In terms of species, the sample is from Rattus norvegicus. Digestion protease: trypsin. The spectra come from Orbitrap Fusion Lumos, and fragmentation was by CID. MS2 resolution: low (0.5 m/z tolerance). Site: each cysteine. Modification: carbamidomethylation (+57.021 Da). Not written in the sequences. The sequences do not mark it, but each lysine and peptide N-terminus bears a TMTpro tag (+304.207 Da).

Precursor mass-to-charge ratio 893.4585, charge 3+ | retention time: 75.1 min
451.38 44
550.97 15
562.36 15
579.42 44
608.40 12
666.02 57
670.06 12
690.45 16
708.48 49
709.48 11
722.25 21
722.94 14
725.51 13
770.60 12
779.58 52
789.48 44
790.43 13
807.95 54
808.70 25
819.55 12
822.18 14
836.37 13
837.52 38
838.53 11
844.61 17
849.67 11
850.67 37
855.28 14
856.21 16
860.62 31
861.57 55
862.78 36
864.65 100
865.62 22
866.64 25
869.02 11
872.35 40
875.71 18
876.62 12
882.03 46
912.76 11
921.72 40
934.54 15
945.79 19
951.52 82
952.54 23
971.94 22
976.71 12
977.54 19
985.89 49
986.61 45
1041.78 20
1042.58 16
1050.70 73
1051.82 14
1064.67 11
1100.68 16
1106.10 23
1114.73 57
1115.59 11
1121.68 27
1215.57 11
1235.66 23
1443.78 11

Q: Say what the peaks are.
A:
451.38 y1
579.42 y2
708.48 y3
837.52 y4
951.52 y5
1064.67 y6
1121.68 y7
1235.66 y8
945.79 y14²⁺
789.48 b4
1100.68 b7
550.97 b7²⁺
1215.57 b8
608.40 b8²⁺
666.02 b9²⁺
1443.78 b10
779.58 b11²⁺
807.95 b12²⁺
864.65 b13²⁺
921.72 b14²⁺
985.89 b15²⁺
1050.70 b16²⁺
1114.73 b17²⁺
562.36 y2-NH3
690.45 y3-H2O
819.55 y4-H2O
934.54 y5-NH3
770.60 b11-H2O²⁺
1041.78 b16-H2O²⁺
709.48 y3 13C
790.43 b4 13C
838.53 y4 13C
952.54 y5 13C

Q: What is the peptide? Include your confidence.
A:
1) HSM[Oxidation]LPVDDDINGLNEEQK, probability 0.90